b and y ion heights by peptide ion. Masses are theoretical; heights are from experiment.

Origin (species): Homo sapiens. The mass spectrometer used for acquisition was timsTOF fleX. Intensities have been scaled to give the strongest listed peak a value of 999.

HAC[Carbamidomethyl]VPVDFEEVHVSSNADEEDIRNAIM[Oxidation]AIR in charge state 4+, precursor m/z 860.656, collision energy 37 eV
369.134:505 = b3
468.202:547 = b4
537.316:400 = y9^2
619.360:105 = y5
664.324:757 = b6
710.819:589 = b12^2
723.872:515 = y12^2
760.354:999 = b13^2
904.407:421 = b16^2
917.442:105 = y16^2
960.958:547 = y17^2
1010.492:610 = y18^2
1073.625:105 = y9
1128.556:673 = y20^2
1184.504:400 = b10
1283.573:704 = b11

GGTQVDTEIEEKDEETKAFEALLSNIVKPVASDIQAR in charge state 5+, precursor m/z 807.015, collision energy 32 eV
374.215:491 = y3
380.701:999 = y7^2
443.225:324 = b5
487.299:403 = y4
592.343:999 = y11^2
648.885:508 = y12^2
705.907:508 = y13^2
749.423:587 = y14^2
760.395:307 = y7
788.342:456 = b8
805.965:657 = y15^2
859.463:368 = y8
862.507:657 = y16^2
956.516:876 = y9
1036.081:368 = y19^2
1084.611:307 = y10

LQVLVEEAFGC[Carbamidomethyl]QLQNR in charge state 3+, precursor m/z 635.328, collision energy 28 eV
242.150:260 = b2
289.162:487 = y2
341.218:414 = b3
409.701:577 = y6^2
417.220:292 = y3
454.302:382 = b4
511.745:772 = y8^2
530.305:455 = y4
553.371:430 = b5
658.363:374 = y5
682.413:406 = b6
782.383:601 = y13^2
811.456:471 = b7
818.394:999 = y6
831.917:585 = y14^2
875.415:918 = y7
882.493:284 = b8
895.946:666 = y15^2
1022.484:398 = y8
1029.562:162 = b9
1086.583:284 = b10
1093.521:447 = y9
1222.563:179 = y10
1246.614:349 = b11
1374.672:374 = b12

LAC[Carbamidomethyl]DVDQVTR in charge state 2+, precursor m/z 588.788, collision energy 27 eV
460.186:833 = b4
559.254:354 = b5
618.321:708 = y5
717.389:94 = y6
832.416:999 = y7
992.447:500 = y8
1063.484:354 = y9

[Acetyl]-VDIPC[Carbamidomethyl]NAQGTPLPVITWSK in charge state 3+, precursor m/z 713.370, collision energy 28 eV
415.742:944 = y7^2
472.284:799 = y8^2
830.477:654 = y7
940.419:999 = b8
943.561:890 = y8
1098.488:345 = b10
1195.541:163 = b11

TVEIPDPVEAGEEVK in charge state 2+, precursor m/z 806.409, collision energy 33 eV
330.166:530 = b3
443.250:999 = b4
561.288:795 = y5
632.325:356 = y6
655.330:394 = b6
752.383:68 = b7
957.489:303 = y9
1169.568:620 = y11
1282.652:159 = y12
1411.695:136 = y13

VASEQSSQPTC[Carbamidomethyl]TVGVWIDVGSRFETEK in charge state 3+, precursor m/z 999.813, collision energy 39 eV
584.286:628 = y10^2
689.310:660 = b7
733.867:951 = y12^2
817.369:967 = b8
953.469:677 = y8
1091.036:999 = y19^2
1155.065:516 = y20^2
1198.581:902 = y21^2

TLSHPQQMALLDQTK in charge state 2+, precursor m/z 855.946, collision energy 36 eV
376.219:745 = y3
439.230:999 = b4
717.414:820 = y6
792.400:462 = b7
1272.662:462 = y11
1335.673:567 = b12